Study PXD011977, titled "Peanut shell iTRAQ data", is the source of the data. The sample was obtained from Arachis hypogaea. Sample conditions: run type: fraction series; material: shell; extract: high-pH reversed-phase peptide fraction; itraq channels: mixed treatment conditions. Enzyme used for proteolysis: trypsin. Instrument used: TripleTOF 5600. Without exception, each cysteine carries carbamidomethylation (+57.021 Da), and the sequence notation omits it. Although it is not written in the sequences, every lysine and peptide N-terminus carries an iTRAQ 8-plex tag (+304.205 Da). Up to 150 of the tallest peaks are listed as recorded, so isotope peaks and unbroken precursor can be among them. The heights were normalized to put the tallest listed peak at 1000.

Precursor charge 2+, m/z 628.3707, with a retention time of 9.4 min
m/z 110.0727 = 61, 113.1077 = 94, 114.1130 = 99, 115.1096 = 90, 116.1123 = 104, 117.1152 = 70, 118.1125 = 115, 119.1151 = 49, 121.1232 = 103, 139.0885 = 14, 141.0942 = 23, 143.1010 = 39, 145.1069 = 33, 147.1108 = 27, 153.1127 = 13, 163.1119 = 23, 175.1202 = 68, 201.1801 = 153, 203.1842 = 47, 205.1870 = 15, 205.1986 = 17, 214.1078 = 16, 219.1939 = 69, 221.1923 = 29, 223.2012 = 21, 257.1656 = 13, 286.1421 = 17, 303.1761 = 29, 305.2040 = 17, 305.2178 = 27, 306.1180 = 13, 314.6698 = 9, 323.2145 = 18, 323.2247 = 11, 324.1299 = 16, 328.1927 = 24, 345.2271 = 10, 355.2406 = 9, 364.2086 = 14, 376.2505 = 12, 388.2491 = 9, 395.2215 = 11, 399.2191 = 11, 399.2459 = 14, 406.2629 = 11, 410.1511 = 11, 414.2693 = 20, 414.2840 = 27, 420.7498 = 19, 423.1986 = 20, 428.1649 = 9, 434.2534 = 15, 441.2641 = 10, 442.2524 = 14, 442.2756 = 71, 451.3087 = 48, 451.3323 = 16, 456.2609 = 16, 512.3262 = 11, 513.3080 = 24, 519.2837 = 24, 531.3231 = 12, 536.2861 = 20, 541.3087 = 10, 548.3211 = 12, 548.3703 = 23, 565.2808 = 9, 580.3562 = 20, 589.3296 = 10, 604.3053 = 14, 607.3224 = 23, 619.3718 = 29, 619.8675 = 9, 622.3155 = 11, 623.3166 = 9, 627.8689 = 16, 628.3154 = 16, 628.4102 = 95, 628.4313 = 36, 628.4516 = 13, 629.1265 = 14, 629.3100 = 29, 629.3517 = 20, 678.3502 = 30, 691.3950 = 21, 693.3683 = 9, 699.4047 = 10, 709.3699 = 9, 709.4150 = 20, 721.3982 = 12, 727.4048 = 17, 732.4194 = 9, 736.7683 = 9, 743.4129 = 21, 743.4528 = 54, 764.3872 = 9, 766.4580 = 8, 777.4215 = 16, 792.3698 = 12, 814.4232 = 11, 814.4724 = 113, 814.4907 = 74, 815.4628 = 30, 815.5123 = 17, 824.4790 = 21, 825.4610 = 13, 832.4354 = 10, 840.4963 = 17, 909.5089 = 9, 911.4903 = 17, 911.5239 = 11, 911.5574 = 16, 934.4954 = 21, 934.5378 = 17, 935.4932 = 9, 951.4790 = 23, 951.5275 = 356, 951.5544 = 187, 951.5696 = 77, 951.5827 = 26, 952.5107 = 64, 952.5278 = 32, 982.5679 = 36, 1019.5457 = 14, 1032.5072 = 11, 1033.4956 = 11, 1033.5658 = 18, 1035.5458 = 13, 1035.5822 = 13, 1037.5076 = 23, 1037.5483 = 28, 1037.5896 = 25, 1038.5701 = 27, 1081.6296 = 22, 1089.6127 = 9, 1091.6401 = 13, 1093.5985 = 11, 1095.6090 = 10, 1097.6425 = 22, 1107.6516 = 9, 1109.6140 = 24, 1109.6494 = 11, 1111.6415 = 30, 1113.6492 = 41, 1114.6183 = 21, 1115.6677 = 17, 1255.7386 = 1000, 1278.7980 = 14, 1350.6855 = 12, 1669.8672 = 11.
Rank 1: HADVLAAVR [very strong, 99%]
Modifications: only the fixed ones | Calculated monoisotopic mass: 1254.7351 Da | Matched intensity: 23% | Bond coverage: 7 of 8 | Neutral mass: 1254.727 Da | Residues whose order the peaks leave open: D3-V4
Peak labels: 175.1202: y1; 345.2271: y3; 743.4528: y7; 814.4724: y8; 442.2756: b1; 513.3080: b2; 727.4048: b4; 364.2086: b4^2; 840.4963: b5; 420.7498: b5^2; 911.5239: b6; 456.2609: b6^2; 982.5679: b7; 1081.6296: b8; 257.1656: y2-17; 328.1927: y3-17; 512.3262: y5-17; 414.2693: a1; 619.3718: precursor-18^2; 110.0727: immonium H; 113.1077: reporter; 114.1130: reporter; 115.1096: reporter; 116.1123: reporter; 117.1152: reporter; 118.1125: reporter; 119.1151: reporter